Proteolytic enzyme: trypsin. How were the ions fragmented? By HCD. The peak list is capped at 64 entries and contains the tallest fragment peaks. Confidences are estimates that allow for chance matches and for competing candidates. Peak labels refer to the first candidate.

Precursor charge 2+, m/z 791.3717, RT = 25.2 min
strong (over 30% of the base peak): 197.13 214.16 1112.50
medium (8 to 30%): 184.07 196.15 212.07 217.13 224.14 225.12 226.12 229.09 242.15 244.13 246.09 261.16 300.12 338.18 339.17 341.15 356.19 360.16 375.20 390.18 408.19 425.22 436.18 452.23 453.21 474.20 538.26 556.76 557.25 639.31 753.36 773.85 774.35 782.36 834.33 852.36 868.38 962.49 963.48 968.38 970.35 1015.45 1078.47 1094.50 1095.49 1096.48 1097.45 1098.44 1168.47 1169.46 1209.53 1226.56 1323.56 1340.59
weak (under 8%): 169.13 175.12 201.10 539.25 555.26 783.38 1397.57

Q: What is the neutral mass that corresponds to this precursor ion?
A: M = (m/z − 1.00728) × 2 = 1580.729 Da.

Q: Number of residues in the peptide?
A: Peptide length = 13 residues.

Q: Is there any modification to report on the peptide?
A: No, none.

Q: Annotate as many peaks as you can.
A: 261.16 (y2), 375.20 (y3), 538.26 (y4), 639.31 (y5), 753.36 (y6), 868.38 (y7), 1015.45 (y8), 1112.50 (y9), 556.76 (y9++), 1340.59 (y11), 242.15 (b2), 356.19 (b3), 244.13 (y2-NH3), 1094.50 (y9-H2O), 1095.49 (y9-NH3), 1323.56 (y11-NH3), 224.14 (b2-H2O), 225.12 (b2-NH3), 338.18 (b3-H2O), 339.17 (b3-NH3), 452.23 (b4-H2O), 453.21 (b4-NH3), 214.16 (a2), 782.36 (precursor-H2O++), 201.10 (internal NN-CO), 229.09 (internal NN), 360.16 (internal PFD), 474.20 (internal NPFD)

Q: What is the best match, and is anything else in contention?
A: QINNPFDNTYNNK [0.99]

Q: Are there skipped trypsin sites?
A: There are none.

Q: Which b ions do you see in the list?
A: b2 and b3.